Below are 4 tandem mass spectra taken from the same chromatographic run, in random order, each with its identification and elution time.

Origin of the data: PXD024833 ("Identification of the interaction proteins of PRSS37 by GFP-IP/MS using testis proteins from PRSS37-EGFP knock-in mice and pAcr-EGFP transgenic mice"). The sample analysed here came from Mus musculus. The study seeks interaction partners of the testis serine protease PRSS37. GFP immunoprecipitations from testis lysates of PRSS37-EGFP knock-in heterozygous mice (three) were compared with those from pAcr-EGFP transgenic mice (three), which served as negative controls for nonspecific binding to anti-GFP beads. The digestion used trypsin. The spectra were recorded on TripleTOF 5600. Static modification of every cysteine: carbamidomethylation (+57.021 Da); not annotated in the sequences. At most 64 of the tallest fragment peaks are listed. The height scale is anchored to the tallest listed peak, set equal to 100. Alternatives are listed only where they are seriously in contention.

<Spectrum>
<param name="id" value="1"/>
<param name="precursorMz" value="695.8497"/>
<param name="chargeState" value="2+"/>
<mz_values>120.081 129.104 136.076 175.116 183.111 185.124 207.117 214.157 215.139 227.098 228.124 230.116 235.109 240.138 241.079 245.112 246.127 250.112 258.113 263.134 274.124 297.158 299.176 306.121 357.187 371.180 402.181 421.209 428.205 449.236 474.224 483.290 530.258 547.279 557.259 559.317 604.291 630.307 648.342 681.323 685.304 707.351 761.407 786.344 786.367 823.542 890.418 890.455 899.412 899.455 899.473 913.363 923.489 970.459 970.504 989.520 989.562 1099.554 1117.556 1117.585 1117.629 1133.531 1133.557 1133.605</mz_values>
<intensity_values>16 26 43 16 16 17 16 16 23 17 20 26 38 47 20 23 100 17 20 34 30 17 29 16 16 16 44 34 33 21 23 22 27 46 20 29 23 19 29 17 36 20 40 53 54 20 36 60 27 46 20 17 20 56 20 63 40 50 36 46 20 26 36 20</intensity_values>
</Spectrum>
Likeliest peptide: CIQVEITPTSSR [very strong]
Labelled peaks:
- 175.12: y1
- 246.13: a2
- 274.12: b2
- 402.18: b3
- 530.26: y5-17
- 547.28: y5
- 648.34: y6
- 761.41: y7
- 890.46: y8
- 989.52: y9
- 1099.55: y10-18
- 1117.59: y10
RT: 33.5 min

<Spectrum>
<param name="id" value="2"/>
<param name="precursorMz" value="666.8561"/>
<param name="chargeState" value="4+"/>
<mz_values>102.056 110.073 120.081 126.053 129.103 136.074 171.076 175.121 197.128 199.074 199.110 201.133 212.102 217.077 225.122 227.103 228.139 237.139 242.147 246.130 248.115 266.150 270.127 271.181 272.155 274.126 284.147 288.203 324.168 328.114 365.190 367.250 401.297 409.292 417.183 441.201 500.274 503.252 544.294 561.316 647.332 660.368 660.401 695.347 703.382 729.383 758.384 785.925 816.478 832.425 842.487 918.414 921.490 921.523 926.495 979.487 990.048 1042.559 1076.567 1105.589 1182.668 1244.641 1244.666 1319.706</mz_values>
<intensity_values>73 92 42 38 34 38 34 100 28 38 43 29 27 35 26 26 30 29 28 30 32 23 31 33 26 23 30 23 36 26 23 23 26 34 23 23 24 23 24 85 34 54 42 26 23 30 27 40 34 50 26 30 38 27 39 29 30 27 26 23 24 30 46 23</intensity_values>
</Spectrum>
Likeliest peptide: ESELQVHSALLGRPAPFGDVCLLR [very strong]
Labelled peaks:
- 102.06: a1
- 110.07: imm(H)
- 120.08: imm(F)
- 175.12: y1
- 199.07: b2-18
- 242.15: internal LQ
- 266.15: internal PAP
- 271.18: y2-17
- 288.20: y2
- 324.17: internal VHS
- 328.11: b3-18
- 365.19: internal QVH
- 441.20: b4-18
- 544.29: y4-17
- 561.32: y4
- 660.37: y18(3+)
- 729.38: y13(2+)
- 758.38: y6-17
- 785.93: y14(2+)
- 832.43: y7
- 842.49: y15(2+)
- 921.49: y17(2+)
- 979.49: y8
- 990.05: y18(2+)
- 1076.57: y9
- 1244.64: y11
RT: 60.9 min

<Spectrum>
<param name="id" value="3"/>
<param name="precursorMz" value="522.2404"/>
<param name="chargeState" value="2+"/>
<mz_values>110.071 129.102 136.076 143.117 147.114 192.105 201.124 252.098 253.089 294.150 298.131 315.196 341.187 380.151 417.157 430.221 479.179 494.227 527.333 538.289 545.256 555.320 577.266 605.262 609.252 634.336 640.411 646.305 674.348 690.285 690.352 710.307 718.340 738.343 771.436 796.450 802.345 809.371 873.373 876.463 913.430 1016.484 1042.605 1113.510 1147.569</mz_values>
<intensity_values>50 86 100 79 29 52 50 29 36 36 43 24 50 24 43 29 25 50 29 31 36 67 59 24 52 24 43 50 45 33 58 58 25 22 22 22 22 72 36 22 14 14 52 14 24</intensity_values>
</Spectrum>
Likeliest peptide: GLYTDAEM[Oxidation]K [very strong]
Labelled peaks:
- 129.10: y1-18
- 136.08: imm(Y)
- 143.12: a2
- 147.11: y1
- 294.15: y2
- 380.15: internal YTD
- 494.23: y4
- 545.26: y5-64
- 609.25: y5
- 646.31: y6-64
- 710.31: y6
- 809.37: y7-64
- 873.37: y7
RT: 19.0 min

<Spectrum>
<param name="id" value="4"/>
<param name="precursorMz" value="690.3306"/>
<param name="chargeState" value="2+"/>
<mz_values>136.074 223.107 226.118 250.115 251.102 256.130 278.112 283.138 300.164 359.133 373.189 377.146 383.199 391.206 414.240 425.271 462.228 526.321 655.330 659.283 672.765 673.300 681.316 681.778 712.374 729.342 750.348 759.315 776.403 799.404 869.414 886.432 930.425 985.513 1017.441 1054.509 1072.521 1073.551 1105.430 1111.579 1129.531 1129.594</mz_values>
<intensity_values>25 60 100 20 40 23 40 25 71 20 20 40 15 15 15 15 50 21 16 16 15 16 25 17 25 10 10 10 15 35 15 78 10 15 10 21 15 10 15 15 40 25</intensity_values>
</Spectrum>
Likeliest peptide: SYGSVSSGETLHR [very strong]
Labelled peaks:
- 136.07: imm(Y)
- 223.11: a2
- 251.10: b2
- 377.15: b4-18
- 391.21: y7-18(2+)
- 681.32: parent-18(2+)
- 712.37: y6
- 799.40: y7
- 869.41: y8-17
- 886.43: y8
- 985.51: y9
- 1054.51: y10-18
- 1072.52: y10
RT: 19.5 min